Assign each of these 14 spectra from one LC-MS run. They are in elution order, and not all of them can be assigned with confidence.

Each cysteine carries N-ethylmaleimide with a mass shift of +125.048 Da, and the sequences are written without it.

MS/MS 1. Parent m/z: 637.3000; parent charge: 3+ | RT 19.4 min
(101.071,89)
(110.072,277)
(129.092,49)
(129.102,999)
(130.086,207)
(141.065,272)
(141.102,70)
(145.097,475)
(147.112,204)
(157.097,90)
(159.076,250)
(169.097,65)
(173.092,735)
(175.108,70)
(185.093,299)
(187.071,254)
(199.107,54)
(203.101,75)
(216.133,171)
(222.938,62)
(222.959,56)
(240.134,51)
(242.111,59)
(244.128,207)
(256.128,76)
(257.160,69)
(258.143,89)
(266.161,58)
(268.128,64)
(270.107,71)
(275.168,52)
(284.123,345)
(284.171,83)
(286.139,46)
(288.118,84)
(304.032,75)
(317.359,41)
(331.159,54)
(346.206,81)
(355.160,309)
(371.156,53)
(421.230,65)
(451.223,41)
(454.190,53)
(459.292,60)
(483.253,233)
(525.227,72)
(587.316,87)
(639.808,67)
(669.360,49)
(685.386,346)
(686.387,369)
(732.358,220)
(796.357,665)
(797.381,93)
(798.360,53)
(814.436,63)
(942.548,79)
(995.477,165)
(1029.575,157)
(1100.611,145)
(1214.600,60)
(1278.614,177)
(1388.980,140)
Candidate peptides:
  ADTTTAAPADAKPMM(ox)HHK - about even, 45%
  ADTTTAAPADAKPM(ox)MHHK - about even, 45%
Assigned peaks, taking the likeliest candidate: 110.072 -> imm. H, 129.102 -> y1-H2O, 130.086 -> y1-NH3, 147.112 -> y1, 159.076 -> a2, 187.071 -> b2, 240.134 -> internal AAP, 244.128 -> internal TAA, 266.161 -> y2-H2O, 270.107 -> b3-H2O, 284.123 -> internal PAD, 284.171 -> y2, 288.118 -> b3, 355.160 -> internal APAD, 371.156 -> b4-H2O, 421.230 -> y3, 483.253 -> internal PADAK, 639.808 -> y11²⁺, 732.358 -> y6-CH4SO, 796.357 -> y6, 1214.600 -> y11-CH4SO, 1278.614 -> y11

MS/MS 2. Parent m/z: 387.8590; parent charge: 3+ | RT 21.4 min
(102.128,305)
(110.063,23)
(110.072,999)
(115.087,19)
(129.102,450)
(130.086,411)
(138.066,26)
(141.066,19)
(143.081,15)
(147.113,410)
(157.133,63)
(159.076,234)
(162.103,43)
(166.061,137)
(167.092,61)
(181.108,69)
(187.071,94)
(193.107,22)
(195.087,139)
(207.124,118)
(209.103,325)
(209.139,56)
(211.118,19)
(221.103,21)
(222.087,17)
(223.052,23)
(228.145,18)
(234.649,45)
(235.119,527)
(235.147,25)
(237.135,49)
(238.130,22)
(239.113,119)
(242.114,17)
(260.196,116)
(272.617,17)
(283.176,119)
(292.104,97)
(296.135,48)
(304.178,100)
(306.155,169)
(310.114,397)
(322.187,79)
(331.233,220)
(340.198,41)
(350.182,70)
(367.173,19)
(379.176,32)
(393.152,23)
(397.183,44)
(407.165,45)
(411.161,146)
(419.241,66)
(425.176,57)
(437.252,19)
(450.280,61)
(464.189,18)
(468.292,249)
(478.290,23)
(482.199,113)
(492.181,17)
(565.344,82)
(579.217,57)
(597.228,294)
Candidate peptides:
  DATHGDPHALK - almost certain, 99%
Assigned peaks: 110.072 -> imm. H, 129.102 -> y1-H2O, 130.086 -> y1-NH3, 147.113 -> y1, 159.076 -> a2, 167.092 -> internal HG-CO, 181.108 -> internal HA-CO, 187.071 -> b2, 195.087 -> internal HG, 207.124 -> internal PH-CO, 209.103 -> internal HA, 211.118 -> internal TH-CO, 221.103 -> internal TH-H2O, 234.649 -> y4²⁺, 235.119 -> internal PH, 239.113 -> internal TH, 260.196 -> y2, 283.176 -> y5²⁺, 296.135 -> internal THG, 306.155 -> internal PHA, 310.114 -> internal HGD, 322.187 -> internal HAL, 331.233 -> y3, 367.173 -> internal ATHG, 397.183 -> a4, 407.165 -> b4-H2O, 411.161 -> internal THGD, 419.241 -> internal PHAL, 425.176 -> b4, 450.280 -> y4-H2O, 464.189 -> b5-H2O, 468.292 -> y4, 482.199 -> b5, 565.344 -> y5, 579.217 -> b6-H2O, 597.228 -> b6

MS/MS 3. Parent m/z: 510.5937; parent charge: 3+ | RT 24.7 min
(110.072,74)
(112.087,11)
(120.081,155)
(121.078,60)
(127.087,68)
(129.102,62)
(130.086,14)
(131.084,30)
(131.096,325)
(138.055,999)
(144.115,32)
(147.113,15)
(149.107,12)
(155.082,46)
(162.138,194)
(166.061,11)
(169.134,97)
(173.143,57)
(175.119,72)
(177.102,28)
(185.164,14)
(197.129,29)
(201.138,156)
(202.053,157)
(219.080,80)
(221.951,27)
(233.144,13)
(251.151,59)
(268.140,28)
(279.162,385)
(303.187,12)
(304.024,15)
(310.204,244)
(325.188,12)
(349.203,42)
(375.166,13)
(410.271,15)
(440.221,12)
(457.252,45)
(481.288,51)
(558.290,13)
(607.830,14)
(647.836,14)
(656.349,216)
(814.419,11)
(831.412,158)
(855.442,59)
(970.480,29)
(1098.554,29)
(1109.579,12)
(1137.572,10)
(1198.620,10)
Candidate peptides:
  AM(ox)PVQRPYNPNAR - almost certain, 99%
Assigned peaks: 112.087 -> imm. R-NH3, 155.082 -> b2-CH4SO, 175.119 -> y1, 219.080 -> b2, 440.221 -> y4-NH3, 457.252 -> y4, 558.290 -> y9²⁺, 607.830 -> y10²⁺, 647.836 -> y11-NH3²⁺, 656.349 -> y11²⁺, 831.412 -> y7, 970.480 -> y8-NH3, 1098.554 -> y9-NH3

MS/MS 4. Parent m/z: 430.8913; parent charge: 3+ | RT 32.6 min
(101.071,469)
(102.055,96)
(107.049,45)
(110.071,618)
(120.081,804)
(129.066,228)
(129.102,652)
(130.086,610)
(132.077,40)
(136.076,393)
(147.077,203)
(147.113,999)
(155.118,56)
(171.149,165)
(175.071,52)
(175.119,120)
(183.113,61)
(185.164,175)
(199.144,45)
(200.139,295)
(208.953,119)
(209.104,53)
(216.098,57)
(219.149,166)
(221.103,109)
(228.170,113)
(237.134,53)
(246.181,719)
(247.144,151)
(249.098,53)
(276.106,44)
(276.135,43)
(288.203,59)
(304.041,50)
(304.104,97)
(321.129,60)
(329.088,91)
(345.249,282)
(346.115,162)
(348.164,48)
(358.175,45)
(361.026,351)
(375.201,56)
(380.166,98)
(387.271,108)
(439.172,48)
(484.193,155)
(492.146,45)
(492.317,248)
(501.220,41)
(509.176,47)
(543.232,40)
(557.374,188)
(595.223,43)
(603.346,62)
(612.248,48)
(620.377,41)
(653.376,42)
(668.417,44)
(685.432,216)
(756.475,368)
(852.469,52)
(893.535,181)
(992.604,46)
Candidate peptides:
  NQHYQQFVVK - almost certain, 99%
Assigned peaks: 101.071 -> imm. Q, 110.071 -> imm. H, 120.081 -> imm. F, 129.102 -> y1-H2O, 130.086 -> y1-NH3, 136.076 -> imm. Y, 147.113 -> y1, 171.149 -> internal VV-CO, 199.144 -> internal VV, 219.149 -> internal FV-CO, 228.170 -> y2-H2O, 246.181 -> y2, 247.144 -> internal FV, 276.135 -> internal QF, 345.249 -> y3, 375.201 -> internal QFV, 380.166 -> b3, 492.317 -> y4, 543.232 -> b4, 603.346 -> y5-NH3, 620.377 -> y5

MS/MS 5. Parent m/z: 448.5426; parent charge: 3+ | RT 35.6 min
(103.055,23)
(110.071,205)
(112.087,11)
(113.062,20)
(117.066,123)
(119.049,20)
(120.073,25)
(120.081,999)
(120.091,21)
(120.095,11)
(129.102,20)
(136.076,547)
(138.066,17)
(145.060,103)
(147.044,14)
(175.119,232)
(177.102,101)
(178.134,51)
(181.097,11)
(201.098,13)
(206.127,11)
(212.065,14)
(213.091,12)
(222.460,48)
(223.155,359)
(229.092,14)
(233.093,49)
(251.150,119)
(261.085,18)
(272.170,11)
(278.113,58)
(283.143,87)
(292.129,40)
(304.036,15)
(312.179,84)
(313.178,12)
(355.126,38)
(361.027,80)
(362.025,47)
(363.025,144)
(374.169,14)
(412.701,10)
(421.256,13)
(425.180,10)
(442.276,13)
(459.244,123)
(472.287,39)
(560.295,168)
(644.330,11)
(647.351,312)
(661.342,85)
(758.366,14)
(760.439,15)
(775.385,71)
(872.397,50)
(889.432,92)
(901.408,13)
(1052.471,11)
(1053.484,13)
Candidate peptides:
  SGFYNNTTFHR - almost certain, 99%
Assigned peaks: 110.071 -> imm. H, 112.087 -> imm. R-NH3, 117.066 -> a2, 120.081 -> imm. F, 136.076 -> imm. Y, 145.060 -> b2, 175.119 -> y1, 201.098 -> internal NN-CO, 229.092 -> internal NN, 278.113 -> internal YN, 292.129 -> b3, 312.179 -> y2, 425.180 -> internal FYN, 459.244 -> y3, 560.295 -> y4, 661.342 -> y5, 758.366 -> y6-NH3, 775.385 -> y6, 872.397 -> y7-NH3, 889.432 -> y7

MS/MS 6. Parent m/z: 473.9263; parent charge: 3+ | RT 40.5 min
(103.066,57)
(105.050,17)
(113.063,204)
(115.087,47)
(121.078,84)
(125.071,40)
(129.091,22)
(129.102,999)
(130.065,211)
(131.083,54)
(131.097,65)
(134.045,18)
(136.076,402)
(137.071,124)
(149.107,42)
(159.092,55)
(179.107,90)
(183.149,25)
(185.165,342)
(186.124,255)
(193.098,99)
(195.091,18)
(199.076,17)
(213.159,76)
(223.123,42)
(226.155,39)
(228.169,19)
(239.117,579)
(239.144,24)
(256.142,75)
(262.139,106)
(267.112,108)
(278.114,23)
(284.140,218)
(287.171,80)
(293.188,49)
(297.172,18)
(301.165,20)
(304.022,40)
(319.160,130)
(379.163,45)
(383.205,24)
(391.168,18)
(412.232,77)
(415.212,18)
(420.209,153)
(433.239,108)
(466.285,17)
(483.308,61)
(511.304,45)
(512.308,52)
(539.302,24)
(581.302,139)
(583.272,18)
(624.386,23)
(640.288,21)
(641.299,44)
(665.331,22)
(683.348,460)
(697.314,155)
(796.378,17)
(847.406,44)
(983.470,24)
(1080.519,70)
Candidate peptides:
  LVKPWVGGYTGKD - almost certain, 99%
Assigned peaks: 134.045 -> y1, 136.076 -> imm. Y, 159.092 -> imm. W, 185.165 -> a2, 213.159 -> b2, 262.139 -> y2, 278.114 -> internal GGY, 287.171 -> internal TGK, 319.160 -> y3, 379.163 -> internal GGYT, 383.205 -> internal PWV, 412.232 -> internal KPW, 420.209 -> y4, 511.304 -> internal VKPW, 583.272 -> y5, 624.386 -> b5, 640.288 -> y6, 697.314 -> y7, 796.378 -> y8

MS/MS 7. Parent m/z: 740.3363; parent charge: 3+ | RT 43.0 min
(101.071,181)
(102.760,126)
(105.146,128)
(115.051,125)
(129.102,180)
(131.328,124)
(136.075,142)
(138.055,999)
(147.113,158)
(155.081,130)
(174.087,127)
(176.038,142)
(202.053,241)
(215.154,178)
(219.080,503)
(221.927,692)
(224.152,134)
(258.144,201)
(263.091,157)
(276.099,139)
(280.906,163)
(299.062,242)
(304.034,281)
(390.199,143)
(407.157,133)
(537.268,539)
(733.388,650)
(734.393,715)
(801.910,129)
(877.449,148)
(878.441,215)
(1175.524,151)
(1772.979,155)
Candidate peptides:
  AM(ox)QYDLSTTGGNSGSPVFNEK - highly likely, 90%
Assigned peaks: 101.071 -> imm. Q, 129.102 -> y1-H2O, 136.075 -> imm. Y, 147.113 -> y1, 155.081 -> b2-CH4SO, 219.080 -> b2, 258.144 -> y2-H2O, 390.199 -> y3, 407.157 -> internal QYD, 537.268 -> y4, 733.388 -> y6, 877.449 -> y8, 1175.524 -> y12-NH3

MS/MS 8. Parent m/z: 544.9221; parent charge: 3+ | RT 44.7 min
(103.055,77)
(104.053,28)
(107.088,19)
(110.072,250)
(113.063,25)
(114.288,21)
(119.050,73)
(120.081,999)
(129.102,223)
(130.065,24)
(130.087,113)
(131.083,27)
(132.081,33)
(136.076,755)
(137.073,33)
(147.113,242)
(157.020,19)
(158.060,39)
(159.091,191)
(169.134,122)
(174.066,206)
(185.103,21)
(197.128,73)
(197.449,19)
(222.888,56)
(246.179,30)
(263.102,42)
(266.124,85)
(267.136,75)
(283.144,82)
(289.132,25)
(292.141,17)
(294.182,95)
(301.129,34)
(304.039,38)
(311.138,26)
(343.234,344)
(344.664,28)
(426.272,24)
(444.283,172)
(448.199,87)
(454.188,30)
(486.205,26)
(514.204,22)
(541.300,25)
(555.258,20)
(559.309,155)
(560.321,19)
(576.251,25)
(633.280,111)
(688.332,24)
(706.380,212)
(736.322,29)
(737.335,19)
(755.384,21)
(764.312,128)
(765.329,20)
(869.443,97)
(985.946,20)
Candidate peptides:
  FYHQGMYFDTPVK - almost certain, 99%
Assigned peaks: 104.053 -> imm. M, 110.072 -> imm. H, 120.081 -> imm. F, 129.102 -> y1-H2O, 130.087 -> y1-NH3, 136.076 -> imm. Y, 147.113 -> y1, 169.134 -> internal PV-CO, 197.128 -> internal PV, 246.179 -> y2, 263.102 -> internal FD, 266.124 -> internal HQ, 283.144 -> a2, 301.129 -> internal YH, 311.138 -> b2, 343.234 -> y3, 426.272 -> y4-H2O, 444.283 -> y4, 448.199 -> b3, 454.188 -> internal HQGM, 541.300 -> y5-H2O, 559.309 -> y5, 576.251 -> b4, 633.280 -> b5, 706.380 -> y6, 736.322 -> a6, 764.312 -> b6, 869.443 -> y7

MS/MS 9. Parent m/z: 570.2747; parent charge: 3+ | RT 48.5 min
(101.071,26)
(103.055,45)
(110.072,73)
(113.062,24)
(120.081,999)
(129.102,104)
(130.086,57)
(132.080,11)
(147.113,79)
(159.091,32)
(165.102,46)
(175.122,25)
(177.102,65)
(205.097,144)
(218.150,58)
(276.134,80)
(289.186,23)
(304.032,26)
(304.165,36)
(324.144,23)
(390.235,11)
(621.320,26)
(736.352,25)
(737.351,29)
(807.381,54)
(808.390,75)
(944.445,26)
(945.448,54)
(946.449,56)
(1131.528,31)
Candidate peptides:
  FGVFQWHADGSSTAAK - almost certain, 99%
Assigned peaks: 101.071 -> imm. Q, 110.072 -> imm. H, 120.081 -> imm. F, 129.102 -> y1-H2O, 130.086 -> y1-NH3, 147.113 -> y1, 159.091 -> imm. W, 177.102 -> a2, 205.097 -> b2, 218.150 -> y2, 276.134 -> internal FQ, 289.186 -> y3, 304.165 -> b3, 324.144 -> internal WH, 390.235 -> y4, 621.320 -> y7, 736.352 -> y8, 807.381 -> y9, 944.445 -> y10

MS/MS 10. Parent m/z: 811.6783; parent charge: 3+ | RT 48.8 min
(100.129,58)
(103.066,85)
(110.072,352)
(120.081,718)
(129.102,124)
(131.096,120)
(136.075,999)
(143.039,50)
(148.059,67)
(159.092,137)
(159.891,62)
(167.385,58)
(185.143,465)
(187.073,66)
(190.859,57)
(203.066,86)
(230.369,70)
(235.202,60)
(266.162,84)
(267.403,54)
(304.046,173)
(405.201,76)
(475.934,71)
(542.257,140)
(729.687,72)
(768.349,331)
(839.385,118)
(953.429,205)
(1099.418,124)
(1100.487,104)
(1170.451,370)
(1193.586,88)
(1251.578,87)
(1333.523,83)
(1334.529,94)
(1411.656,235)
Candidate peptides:
  GSGEWHGSWDAYFNAPEHKEE - highly likely, 90%
Assigned peaks: 110.072 -> imm. H, 120.081 -> imm. F, 136.075 -> imm. Y, 148.059 -> y1, 159.092 -> imm. W, 187.073 -> internal GE, 266.162 -> internal HK, 405.201 -> y3, 542.257 -> y4, 768.349 -> y6, 839.385 -> y7, 953.429 -> y8, 1099.418 -> b10, 1100.487 -> y9, 1170.451 -> b11, 1333.523 -> b12, 1334.529 -> b12 13C

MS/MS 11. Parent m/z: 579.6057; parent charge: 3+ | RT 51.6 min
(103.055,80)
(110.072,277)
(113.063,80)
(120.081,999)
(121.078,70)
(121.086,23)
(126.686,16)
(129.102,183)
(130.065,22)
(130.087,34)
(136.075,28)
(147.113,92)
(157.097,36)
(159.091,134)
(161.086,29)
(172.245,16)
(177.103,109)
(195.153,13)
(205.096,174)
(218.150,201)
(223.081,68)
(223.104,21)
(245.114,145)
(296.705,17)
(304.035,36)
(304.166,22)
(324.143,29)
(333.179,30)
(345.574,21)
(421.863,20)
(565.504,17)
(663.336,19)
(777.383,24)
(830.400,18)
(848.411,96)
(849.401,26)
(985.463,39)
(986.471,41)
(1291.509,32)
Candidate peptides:
  FGVFDWHANGTATDAK - almost certain, 99%
Assigned peaks: 110.072 -> imm. H, 120.081 -> imm. F, 121.086 -> imm. F 13C, 129.102 -> y1-H2O, 130.087 -> y1-NH3, 147.113 -> y1, 157.097 -> internal GV, 159.091 -> imm. W, 177.103 -> a2, 205.096 -> b2, 218.150 -> y2, 304.166 -> b3, 324.143 -> internal WH, 333.179 -> y3, 663.336 -> y7, 777.383 -> y8, 830.400 -> y9-H2O, 848.411 -> y9, 985.463 -> y10, 986.471 -> y10 13C

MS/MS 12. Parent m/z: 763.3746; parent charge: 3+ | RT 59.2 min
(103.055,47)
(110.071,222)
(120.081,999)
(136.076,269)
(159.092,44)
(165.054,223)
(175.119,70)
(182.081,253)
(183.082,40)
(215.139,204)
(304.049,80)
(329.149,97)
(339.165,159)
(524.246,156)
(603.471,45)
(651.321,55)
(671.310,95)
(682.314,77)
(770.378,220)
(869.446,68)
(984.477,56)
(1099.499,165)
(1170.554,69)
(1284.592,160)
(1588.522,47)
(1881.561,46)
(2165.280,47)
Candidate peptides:
  EFKPTRELN(deam)ADDVVFSFDR isolated at M+2 - more likely than not, 80%
  EFKPTRELNADDVVFSFDR isolated at M+3 - less likely, 10%
Assigned peaks, taking the likeliest candidate: 120.081 -> imm. F, 175.119 -> y1, 524.246 -> y4, 671.310 -> y5, 770.378 -> y6, 869.446 -> y7, 984.477 -> y8, 1099.499 -> y9, 1170.554 -> y10

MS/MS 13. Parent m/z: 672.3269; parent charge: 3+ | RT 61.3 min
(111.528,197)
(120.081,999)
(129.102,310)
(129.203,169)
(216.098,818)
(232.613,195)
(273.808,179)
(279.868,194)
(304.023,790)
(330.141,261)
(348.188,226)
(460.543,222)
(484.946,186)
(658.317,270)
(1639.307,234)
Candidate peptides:
  SQNWPPTLFNTAFYSNK - highly likely, 90%
Assigned peaks: 120.081 -> imm. F, 129.102 -> y1-H2O, 216.098 -> b2, 330.141 -> b3, 348.188 -> y3, 658.317 -> y5

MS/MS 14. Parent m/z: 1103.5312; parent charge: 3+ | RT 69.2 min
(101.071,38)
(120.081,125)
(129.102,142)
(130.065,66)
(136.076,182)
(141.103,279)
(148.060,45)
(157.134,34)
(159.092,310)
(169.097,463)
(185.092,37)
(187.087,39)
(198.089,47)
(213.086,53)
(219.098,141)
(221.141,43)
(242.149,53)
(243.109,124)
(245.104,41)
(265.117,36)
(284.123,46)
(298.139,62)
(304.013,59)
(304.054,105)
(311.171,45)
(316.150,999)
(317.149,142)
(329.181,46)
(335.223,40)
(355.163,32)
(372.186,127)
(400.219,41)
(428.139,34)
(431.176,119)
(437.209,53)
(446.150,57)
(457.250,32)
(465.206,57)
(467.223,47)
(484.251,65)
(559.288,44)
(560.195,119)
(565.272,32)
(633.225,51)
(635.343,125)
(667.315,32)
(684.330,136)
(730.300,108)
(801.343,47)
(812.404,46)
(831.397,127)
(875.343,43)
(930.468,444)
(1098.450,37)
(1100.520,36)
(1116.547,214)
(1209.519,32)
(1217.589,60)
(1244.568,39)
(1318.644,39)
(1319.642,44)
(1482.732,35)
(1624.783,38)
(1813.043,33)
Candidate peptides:
  KQDPSGAFVWTTYAALQSLQAGLNQSDDPAE - highly likely, 90%
Assigned peaks: 101.071 -> imm. Q, 120.081 -> b2-H2O²⁺, 136.076 -> imm. Y, 141.103 -> internal PA-CO, 148.060 -> y1, 159.092 -> imm. W, 169.097 -> internal PA, 185.092 -> internal PS, 213.086 -> internal DP, 219.098 -> y2, 242.149 -> internal LQ, 243.109 -> internal NQ, 265.117 -> internal TY, 284.123 -> internal DPA, 298.139 -> y3-H2O, 311.171 -> internal LQS-H2O, 316.150 -> y3, 329.181 -> internal LQS, 355.163 -> b3-NH3, 372.186 -> b3, 400.219 -> internal ALQS, 431.176 -> y4, 446.150 -> internal QSDD, 559.288 -> internal PSGAFV, 684.330 -> b7, 831.397 -> b8, 875.343 -> y8, 930.468 -> b9, 1116.547 -> b10, 1217.589 -> b11, 1318.644 -> b12, 1319.642 -> b12 13C

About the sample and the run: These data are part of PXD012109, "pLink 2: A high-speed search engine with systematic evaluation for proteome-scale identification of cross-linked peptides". Sample: Escherichia coli. Recorded for this sample: material: periplasmic proteins; medium: M9 medium; mixed: unlabeled and 15N-labeled cells; fraction: 7. The digestion used trypsin. Instrument and fragmentation method: Q Exactive, HCD.